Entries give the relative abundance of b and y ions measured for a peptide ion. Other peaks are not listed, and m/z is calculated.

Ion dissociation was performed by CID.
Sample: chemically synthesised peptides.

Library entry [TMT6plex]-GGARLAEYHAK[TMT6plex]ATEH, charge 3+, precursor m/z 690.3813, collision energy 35
	peak 957.5335 I=1.000 "b14++"
	peak 442.7612 I=0.327 "b7++"
	peak 592.8223 I=0.327 "b9++"
	peak 884.5151 I=0.288 "b7"
	peak 885.4991 I=0.192 "y6"
	peak 657.8356 I=0.154 "y9++"
	peak 842.4884 I=0.135 "b12++"
	peak 524.2928 I=0.115 "b8++"
	peak 628.3409 I=0.115 "b10++"
	peak 814.4620 I=0.115 "y5"
	peak 863.4653 I=0.115 "y13++"
	peak 806.9698 I=0.096 "b11++"
	peak 511.7827 I=0.077 "y7++"
	peak 893.0122 I=0.077 "b13++"
	peak 1185.6213 I=0.077 "y8"
	peak 457.2041 I=0.058 "y4"
	peak 1022.5580 I=0.058 "y7"
	peak 286.1793 I=0.038 "b4++"
	peak 386.1670 I=0.038 "y3"
	peak 571.3514 I=0.038 "b4"
	peak 749.8962 I=0.038 "y11++"
	peak 755.4725 I=0.038 "b6"
	peak 1047.5785 I=0.038 "b8"
	peak 1184.6373 I=0.038 "b9"

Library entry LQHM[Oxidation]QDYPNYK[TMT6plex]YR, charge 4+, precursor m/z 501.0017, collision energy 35
	peak 535.3032 I=1.000 "y6++"
	peak 616.8349 I=0.210 "y7++"
	peak 492.5875 I=0.190 "y9+++"
	peak 587.2856 I=0.170 "y11+++"
	peak 357.2046 I=0.150 "y6+++"
	peak 385.1685 I=0.100 "b6++"
	peak 486.7769 I=0.100 "y5++"
	peak 466.7002 I=0.080 "b7++"
	peak 541.5993 I=0.060 "y10+++"
	peak 629.9718 I=0.060 "y12+++"
	peak 674.3484 I=0.050 "y8++"
	peak 379.2088 I=0.030 "b3"
	peak 411.5590 I=0.030 "y7+++"
	peak 429.7554 I=0.030 "y4++"
	peak 769.3298 I=0.030 "b6"
	peak 449.9013 I=0.020 "y8+++"
	peak 609.6293 I=0.020 "b12+++"
	peak 738.3777 I=0.020 "y9++"
	peak 932.3931 I=0.020 "b7"
	peak 175.1190 I=0.010 "y1"
	peak 242.1499 I=0.010 "b2"
	peak 515.2266 I=0.010 "b8++"
	peak 526.2442 I=0.010 "b4"
	peak 654.3028 I=0.010 "b5"

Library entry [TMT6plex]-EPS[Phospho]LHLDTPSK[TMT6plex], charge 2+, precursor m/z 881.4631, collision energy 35
	peak 661.4082 I=1.000 "y4"
	peak 1101.5179 I=0.490 "b7"
	peak 359.2128 I=0.300 "b1"
	peak 653.8339 I=0.280 "y9++"
	peak 560.3605 I=0.270 "y3"
	peak 1403.7133 I=0.210 "y10"
	peak 1026.5781 I=0.180 "y7"
	peak 776.4351 I=0.170 "y5"
	peak 1139.6622 I=0.160 "y8"
	peak 1306.6605 I=0.150 "y9"
	peak 376.2757 I=0.130 "y1"
	peak 889.5192 I=0.090 "y6"
	peak 693.8289 I=0.080 "b10++"
	peak 702.3603 I=0.070 "y10++"
	peak 986.4910 I=0.070 "b6"
	peak 463.3078 I=0.030 "y2"
	peak 1202.5656 I=0.030 "b8"
	peak 456.2656 I=0.020 "b2"
	peak 736.3480 I=0.020 "b4"
	peak 1386.6504 I=0.020 "b10"
	peak 570.3347 I=0.010 "y8++"
	peak 601.7864 I=0.010 "b8++"

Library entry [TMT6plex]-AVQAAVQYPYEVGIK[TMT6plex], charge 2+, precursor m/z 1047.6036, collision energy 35
	peak 897.5355 I=1.000 "b7"
	peak 670.4086 I=0.880 "b5"
	peak 1034.6084 I=0.870 "y7"
	peak 769.4769 I=0.820 "b6"
	peak 1197.6716 I=0.700 "y8"
	peak 599.3714 I=0.490 "b4"
	peak 1060.5989 I=0.480 "b8"
	peak 1325.7302 I=0.440 "y9"
	peak 546.3813 I=0.430 "y3"
	peak 528.3343 I=0.390 "b3"
	peak 376.2757 I=0.350 "y1"
	peak 1424.7987 I=0.320 "y10"
	peak 645.4497 I=0.310 "y4"
	peak 1495.8358 I=0.250 "y11"
	peak 400.2757 I=0.200 "b2"
	peak 1548.8259 I=0.180 "b12"
	peak 1566.8729 I=0.160 "y12"
	peak 774.4922 I=0.140 "y5"
	peak 1449.7576 I=0.140 "b11"
	peak 1718.9315 I=0.140 "b14"
	peak 489.3598 I=0.110 "y2"
	peak 937.5556 I=0.100 "y6"
	peak 1694.9315 I=0.090 "y13"
	peak 301.2073 I=0.050 "b1"
	peak 1320.7150 I=0.050 "b10"
	peak 1605.8474 I=0.050 "b13"
	peak 1793.9999 I=0.050 "y14"
	peak 663.3688 I=0.030 "y9++"
	peak 712.9030 I=0.030 "y10++"
	peak 847.9694 I=0.030 "y13++"
	peak 1157.6516 I=0.030 "b9"
	peak 783.9401 I=0.020 "y12++"

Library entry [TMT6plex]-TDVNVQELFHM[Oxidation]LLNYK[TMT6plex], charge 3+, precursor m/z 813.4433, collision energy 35
	peak 879.5501 I=1.000 "y5"
	peak 653.3820 I=0.947 "y3"
	peak 1275.6782 I=0.842 "b9"
	peak 780.3899 I=0.790 "b11++"
	peak 706.8722 I=0.737 "b10++"
	peak 766.4661 I=0.684 "y4"
	peak 893.4740 I=0.579 "b13++"
	peak 1015.5258 I=0.526 "b7"
	peak 1128.6099 I=0.474 "b8"
	peak 539.3391 I=0.421 "y2"
	peak 836.9319 I=0.421 "b12++"
	peak 950.4954 I=0.421 "b14++"
	peak 1026.5856 I=0.421 "y6"
	peak 1032.0271 I=0.368 "b15++"
	peak 376.2757 I=0.316 "y1"
	peak 582.3259 I=0.316 "y7++"
	peak 659.3562 I=0.316 "b4"
	peak 758.4246 I=0.316 "b5"
	peak 997.0425 I=0.263 "y14++"
	peak 446.2448 I=0.211 "b2"
	peak 886.4832 I=0.211 "b6"
	peak 1163.6444 I=0.211 "y7"
	peak 545.3132 I=0.105 "b3"
	peak 655.8600 I=0.105 "y8++"
	peak 712.4021 I=0.105 "y9++"
	peak 1310.7129 I=0.053 "y8"

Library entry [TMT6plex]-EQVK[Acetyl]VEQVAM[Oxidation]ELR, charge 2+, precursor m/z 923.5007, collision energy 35
	peak 756.4453 I=1.000 "b4"
	peak 855.5137 I=0.970 "b5"
	peak 984.5563 I=0.890 "b6"
	peak 862.4451 I=0.830 "y7"
	peak 487.2714 I=0.670 "b2"
	peak 586.3398 I=0.620 "b3"
	peak 1211.6833 I=0.590 "b8"
	peak 359.2128 I=0.500 "b1"
	peak 1260.6616 I=0.460 "y10"
	peak 991.4877 I=0.440 "y8"
	peak 1112.6149 I=0.420 "b7"
	peak 1282.7205 I=0.400 "b9"
	peak 288.2030 I=0.370 "y2"
	peak 1090.5562 I=0.350 "y9"
	peak 1671.8824 I=0.330 "b12"
	peak 606.3453 I=0.280 "b8++"
	peak 1558.7985 I=0.280 "b11"
	peak 635.3181 I=0.250 "y5"
	peak 1487.7887 I=0.200 "y12"
	peak 1359.7301 I=0.140 "y11"
	peak 417.2456 I=0.130 "y3"
	peak 734.3865 I=0.120 "y6"
	peak 630.8345 I=0.100 "y10++"
	peak 1429.7559 I=0.100 "b10"
	peak 564.2810 I=0.080 "y4"
	peak 641.8638 I=0.050 "b9++"
	peak 779.9028 I=0.050 "b11++"
	peak 836.4449 I=0.050 "b12++"
	peak 492.7818 I=0.040 "b6++"
	peak 556.8111 I=0.020 "b7++"
	peak 744.3979 I=0.020 "y12++"
	peak 496.2475 I=0.010 "y8++"
	peak 545.7817 I=0.010 "y9++"

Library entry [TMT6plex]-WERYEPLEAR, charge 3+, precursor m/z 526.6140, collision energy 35
	peak 666.8429 I=1.000 "b8++"
	peak 497.2532 I=0.360 "b5++"
	peak 585.3355 I=0.290 "y5"
	peak 246.1561 I=0.260 "y2"
	peak 602.3217 I=0.120 "b7++"
	peak 702.3615 I=0.120 "b9++"
	peak 517.2749 I=0.100 "y8++"
	peak 351.2003 I=0.080 "b3++"
	peak 545.2921 I=0.060 "b2"
	peak 175.1190 I=0.030 "y1"
	peak 545.7796 I=0.030 "b6++"
	peak 293.1714 I=0.020 "y5++"
	peak 416.2495 I=0.020 "b1"
	peak 432.7319 I=0.020 "b4++"
	peak 488.2827 I=0.020 "y4"
	peak 877.4414 I=0.020 "y7"
	peak 375.1987 I=0.010 "y3"
	peak 701.3932 I=0.010 "b3"
	peak 714.3781 I=0.010 "y6"

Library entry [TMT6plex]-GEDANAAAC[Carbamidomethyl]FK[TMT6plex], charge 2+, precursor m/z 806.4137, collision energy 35
	peak 531.2612 I=1.000 "b3"
	peak 1081.5662 I=0.980 "y8"
	peak 754.4119 I=0.320 "y4"
	peak 683.3748 I=0.280 "y3"
	peak 825.4490 I=0.270 "y5"
	peak 858.4155 I=0.250 "b7"
	peak 787.3784 I=0.230 "b6"
	peak 716.3412 I=0.200 "b5"
	peak 896.4861 I=0.200 "y6"
	peak 929.4526 I=0.190 "b8"
	peak 523.3442 I=0.160 "y2"
	peak 1010.5291 I=0.140 "y7"
	peak 376.2757 I=0.110 "y1"
	peak 416.2343 I=0.110 "b2"
	peak 1089.4833 I=0.110 "b9"
	peak 1196.5931 I=0.100 "y9"
	peak 602.2983 I=0.070 "b4"
	peak 1236.5516 I=0.070 "b10"
	peak 1325.6357 I=0.030 "y10"
	peak 287.1917 I=0.020 "b1"

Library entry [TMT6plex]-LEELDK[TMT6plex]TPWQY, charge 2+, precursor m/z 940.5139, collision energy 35
	peak 849.9770 I=1.000 "b10++"
	peak 829.4504 I=0.610 "b5"
	peak 1051.5774 I=0.410 "y6"
	peak 644.3817 I=0.230 "b7++"
	peak 1287.7560 I=0.220 "b7"
	peak 785.9477 I=0.200 "b9++"
	peak 593.2719 I=0.140 "y4"
	peak 601.3395 I=0.140 "b3"
	peak 1186.7084 I=0.110 "b6"
	peak 472.2969 I=0.100 "b2"
	peak 714.4235 I=0.080 "b4"
	peak 1166.6044 I=0.080 "y7"
	peak 1279.6884 I=0.060 "y8"
	peak 1408.7310 I=0.050 "y9"
	peak 343.2543 I=0.040 "b1"
	peak 694.3195 I=0.040 "y5"
	peak 1537.7736 I=0.040 "y10"
	peak 692.9080 I=0.030 "b8++"
	peak 1570.8881 I=0.020 "b9"
	peak 310.1397 I=0.010 "y2"

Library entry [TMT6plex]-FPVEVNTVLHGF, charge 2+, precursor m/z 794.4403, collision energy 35
	peak 711.9008 I=1.000 "b11++"
	peak 1228.7139 I=0.710 "b9"
	peak 1115.6299 I=0.320 "b8"
	peak 683.3900 I=0.290 "b10++"
	peak 702.4024 I=0.230 "b4"
	peak 360.1666 I=0.210 "y3"
	peak 1211.6418 I=0.190 "y11"
	peak 377.2386 I=0.120 "b1"
	peak 473.2507 I=0.100 "y4"
	peak 508.2640 I=0.100 "y9++"
	peak 1016.5614 I=0.100 "b7"
	peak 801.4708 I=0.080 "b5"
	peak 573.3598 I=0.060 "b3"
	peak 915.5137 I=0.060 "b6"
	peak 606.3246 I=0.050 "y11++"
	peak 474.2914 I=0.040 "b2"
	peak 886.4781 I=0.040 "y8"
	peak 673.3668 I=0.030 "y6"
	peak 1015.5208 I=0.030 "y9"
	peak 443.7427 I=0.020 "y8++"
	peak 557.7982 I=0.020 "y10++"
	peak 572.3191 I=0.020 "y5"
	peak 1114.5891 I=0.010 "y10"

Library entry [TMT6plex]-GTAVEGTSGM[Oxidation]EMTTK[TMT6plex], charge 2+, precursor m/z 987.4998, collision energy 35
	peak 687.3875 I=1.000 "b5"
	peak 558.3448 I=0.540 "b4"
	peak 1287.6122 I=0.460 "y10"
	peak 459.2765 I=0.400 "b3"
	peak 709.4116 I=0.370 "y4"
	peak 845.4566 I=0.270 "b7"
	peak 578.3711 I=0.260 "y3"
	peak 477.3234 I=0.250 "y2"
	peak 376.2757 I=0.240 "y1"
	peak 932.4886 I=0.240 "b8"
	peak 1416.6548 I=0.240 "y11"
	peak 744.4089 I=0.200 "b6"
	peak 838.4542 I=0.180 "y5"
	peak 388.2393 I=0.160 "b2"
	peak 1129.5431 I=0.160 "y8"
	peak 1265.5881 I=0.160 "b11"
	peak 1042.5110 I=0.140 "y7"
	peak 1396.6285 I=0.110 "b12"
	peak 1515.7233 I=0.100 "y12"
	peak 1497.6763 I=0.080 "b13"
	peak 1230.5907 I=0.070 "y9"
	peak 1136.5455 I=0.060 "b10"
	peak 1598.7240 I=0.060 "b14"
	peak 989.5101 I=0.040 "b9"
	peak 1586.7604 I=0.040 "y13"
	peak 287.1917 I=0.020 "b1"
	peak 708.8311 I=0.020 "y11++"
	peak 1687.8080 I=0.020 "y14"
	peak 758.3652 I=0.010 "y12++"
	peak 844.4077 I=0.010 "y14++"

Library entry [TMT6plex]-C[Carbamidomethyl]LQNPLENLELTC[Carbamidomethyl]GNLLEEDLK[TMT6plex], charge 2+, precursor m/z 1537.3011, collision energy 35
	peak 745.3864 I=1.000 "b4"
	peak 1440.7355 I=0.930 "b10"
	peak 1084.5658 I=0.690 "b7"
	peak 1633.8668 I=0.640 "y12"
	peak 1419.7351 I=0.590 "y10"
	peak 1198.6088 I=0.580 "b8"
	peak 1762.9094 I=0.520 "y13"
	peak 1311.6929 I=0.500 "b9"
	peak 489.3598 I=0.400 "y2"
	peak 1259.7045 I=0.400 "y9"
	peak 1990.0364 I=0.380 "y15"
	peak 631.3435 I=0.350 "b3"
	peak 955.5233 I=0.350 "b6"
	peak 1520.7827 I=0.340 "y11"
	peak 1553.8195 I=0.270 "b11"
	peak 1875.9935 I=0.270 "y14"
	peak 733.4293 I=0.260 "y4"
	peak 975.5560 I=0.260 "y6"
	peak 862.4719 I=0.250 "y5"
	peak 1654.8672 I=0.210 "b12"
	peak 604.3867 I=0.180 "y3"
	peak 842.4392 I=0.140 "b5"
	peak 1088.6400 I=0.140 "y7"
	peak 1202.6830 I=0.130 "y8"
	peak 938.5004 I=0.110 "y14++"
	peak 503.2849 I=0.100 "b2"
	peak 1985.9622 I=0.090 "b15"
	peak 1165.1116 I=0.080 "y18++"
	peak 1814.8978 I=0.070 "b13"
	peak 1871.9193 I=0.070 "b14"
	peak 1286.1624 I=0.040 "y20++"
	peak 995.5219 I=0.030 "y15++"
	peak 1222.1331 I=0.030 "y19++"
	peak 1342.7043 I=0.030 "y21++"
	peak 1060.0431 I=0.020 "y16++"
	peak 1116.5852 I=0.010 "y17++"

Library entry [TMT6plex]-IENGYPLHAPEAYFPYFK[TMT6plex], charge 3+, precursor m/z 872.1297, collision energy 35
	peak 783.4603 I=1.000 "y4"
	peak 916.4645 I=0.830 "b14++"
	peak 612.8323 I=0.780 "b9++"
	peak 842.9302 I=0.720 "b13++"
	peak 577.3138 I=0.670 "b8++"
	peak 1390.7245 I=0.510 "y9"
	peak 806.4246 I=0.450 "b5"
	peak 1016.5614 I=0.430 "b7"
	peak 930.5287 I=0.370 "y5"
	peak 725.8801 I=0.290 "b11++"
	peak 761.3986 I=0.280 "b12++"
	peak 1224.6575 I=0.240 "b9"
	peak 1153.6204 I=0.160 "b8"
	peak 1093.5920 I=0.150 "y6"
	peak 376.2757 I=0.140 "y1"
	peak 695.8658 I=0.130 "y9++"
	peak 343.2543 I=0.110 "b1"
	peak 731.3844 I=0.100 "y10++"
	peak 799.9139 I=0.100 "y11++"
	peak 686.4075 I=0.080 "y3"
	peak 1046.5225 I=0.080 "b16++"
	peak 586.3398 I=0.070 "b3"
	peak 643.3613 I=0.070 "b4"
	peak 1164.6292 I=0.070 "y7"
	peak 523.3442 I=0.060 "y2"
	peak 856.4559 I=0.060 "y12++"
	peak 1461.7616 I=0.060 "y10"
	peak 472.2969 I=0.050 "b2"
	peak 647.3395 I=0.050 "y8++"
	peak 903.4774 I=0.050 "b6"
	peak 343.7074 I=0.040 "y3++"
	peak 904.9823 I=0.040 "y13++"
	peak 986.5140 I=0.040 "y14++"
	peak 1136.5675 I=0.040 "y17++"
	peak 1120.0568 I=0.030 "b17++"
	peak 392.2338 I=0.020 "y4++"
	peak 661.3588 I=0.020 "b10++"
	peak 964.9908 I=0.020 "b15++"
	peak 1293.6716 I=0.020 "y8"
	peak 582.8182 I=0.010 "y7++"
	peak 1015.0247 I=0.010 "y15++"